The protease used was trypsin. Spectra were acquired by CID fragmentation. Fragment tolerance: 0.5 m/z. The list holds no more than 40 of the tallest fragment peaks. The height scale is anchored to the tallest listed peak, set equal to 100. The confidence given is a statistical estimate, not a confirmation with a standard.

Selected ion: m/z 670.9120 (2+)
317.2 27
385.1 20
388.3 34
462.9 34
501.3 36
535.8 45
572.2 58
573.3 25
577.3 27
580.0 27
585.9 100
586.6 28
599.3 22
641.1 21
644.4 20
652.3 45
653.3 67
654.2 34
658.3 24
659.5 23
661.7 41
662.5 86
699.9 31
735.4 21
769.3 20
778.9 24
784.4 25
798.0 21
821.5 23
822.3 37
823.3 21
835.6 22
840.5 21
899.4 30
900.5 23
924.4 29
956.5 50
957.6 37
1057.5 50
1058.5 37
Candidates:
* VALTGDIVALAGLK (firm)
Chemical formula: C61H109N15O18
Calculated monoisotopic mass: 1339.8075 Da
Share of listed intensity explained: 52%
Residues the ladder does not order: V1-A2, I7-V8, G12-K14
Ion assignments: 585.9 y12++ | 572.2 y6 | 1057.5 y11 | 956.5 y10 | 652.3 b7-H2O | 661.7 precursor-H2O++ | 1058.5 y11 isotope | 822.3 b9-H2O | 957.6 y10 isotope | 501.3 y5 | 388.3 y4 | 899.4 y9 | 317.2 y3 | 784.4 y8 | 573.3 y6 isotope | 840.5 b9 | 823.3 b9-H2O isotope | 769.3 b8 | 385.1 b4